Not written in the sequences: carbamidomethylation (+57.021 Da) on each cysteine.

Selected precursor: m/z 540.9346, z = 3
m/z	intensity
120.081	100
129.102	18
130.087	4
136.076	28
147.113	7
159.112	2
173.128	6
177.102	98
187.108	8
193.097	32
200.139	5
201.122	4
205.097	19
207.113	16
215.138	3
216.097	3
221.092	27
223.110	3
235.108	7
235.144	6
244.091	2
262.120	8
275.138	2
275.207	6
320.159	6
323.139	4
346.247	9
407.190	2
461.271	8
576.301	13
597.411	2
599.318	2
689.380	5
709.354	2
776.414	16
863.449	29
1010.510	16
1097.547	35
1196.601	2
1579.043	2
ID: GFGYVSFSSIDDAKK
Match probability: 0.99
Elemental formula: C74H109N17O24; Precursor error: -0.7 ppm; Share of listed intensity explained: 95%; Backbone bonds with an ion: 13 of 14; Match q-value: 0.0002; Precursor neutral mass: 1619.782 Da; Order not shown by the fragments: G1-F2
Peak labels: 120.081 [Imm-F] | 129.102 [y1-H2O] | 130.087 [y1-NH3] | 136.076 [Imm-Y] | 147.113 [y1] | 159.112 [internal VS-CO] | 173.128 [internal SI-CO] | 177.102 [a2] | 187.108 [internal VS] | 193.097 [internal GY-CO] | 200.139 [internal AK] | 201.122 [internal SI] | 205.097 [b2] | 207.113 [internal SF-CO] | 221.092 [internal GY] | 235.108 [internal SF] | 262.120 [b3] | 275.207 [y2] | 320.159 [internal GYV] | 346.247 [y3] | 407.190 [internal GYVS] | 461.271 [y4] | 576.301 [y5] | 689.380 [y6] | 776.414 [y7] | 863.449 [y8] | 1010.510 [y9] | 1097.547 [y10] | 1196.601 [y11]

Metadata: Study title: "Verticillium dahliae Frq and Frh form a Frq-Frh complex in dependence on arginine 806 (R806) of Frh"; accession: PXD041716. Biological source: Verticillium dahliae JR2. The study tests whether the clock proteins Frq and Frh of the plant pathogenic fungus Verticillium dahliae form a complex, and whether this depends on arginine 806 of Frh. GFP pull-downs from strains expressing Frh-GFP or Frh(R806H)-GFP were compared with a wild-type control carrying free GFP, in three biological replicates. Mycelia grown 2 days in simulated xylem medium in light; GFP-trap pull-down; chloroform-methanol extraction; trypsin digestion with RapiGest; StageTip cleanup; LC-MS/MS on Q Exactive HF (HCD); MaxQuant/Perseus label-free analysis. Enzymatic digestion was performed using trypsin. Tandem mass spectra were obtained on Q Exactive HF. The software merged each recognised isotope cluster into one peak at charge 1.